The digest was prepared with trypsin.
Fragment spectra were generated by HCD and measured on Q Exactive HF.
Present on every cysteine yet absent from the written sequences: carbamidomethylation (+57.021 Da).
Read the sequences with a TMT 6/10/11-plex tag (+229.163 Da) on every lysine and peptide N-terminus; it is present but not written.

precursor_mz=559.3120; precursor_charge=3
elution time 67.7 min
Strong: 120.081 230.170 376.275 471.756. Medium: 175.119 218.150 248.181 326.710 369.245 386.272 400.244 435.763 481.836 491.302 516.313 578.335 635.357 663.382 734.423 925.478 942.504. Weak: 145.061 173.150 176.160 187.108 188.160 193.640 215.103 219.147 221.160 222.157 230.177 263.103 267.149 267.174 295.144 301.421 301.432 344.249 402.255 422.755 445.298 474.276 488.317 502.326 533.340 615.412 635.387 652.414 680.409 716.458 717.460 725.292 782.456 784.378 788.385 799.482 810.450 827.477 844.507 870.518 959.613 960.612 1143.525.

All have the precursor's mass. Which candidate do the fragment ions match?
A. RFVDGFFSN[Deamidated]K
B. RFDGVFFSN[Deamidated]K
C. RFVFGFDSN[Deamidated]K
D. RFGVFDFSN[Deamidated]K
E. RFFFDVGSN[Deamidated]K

E.

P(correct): 0.99
Interpreted peaks: 376.275 y1 | 491.302 y2 | 578.335 y3 | 635.357 y4 | 734.423 y5 | 386.272 b1 | 193.640 b1(2+) | 533.340 b2 | 267.174 b2(2+) | 680.409 b3 | 827.477 b4 | 942.504 b5 | 471.756 b5(2+) | 474.276 y2-NH3 | 516.313 b2-NH3 | 663.382 b3-NH3 | 810.450 b4-NH3 | 925.478 b5-NH3 | 652.414 a3 | 799.482 a4 | 145.061 int GS | 187.108 int DV-CO | 215.103 int DV | 263.103 int FD | 267.149 int FF-CO | 295.144 int FF | 120.081 F immonium | 230.170 whole tag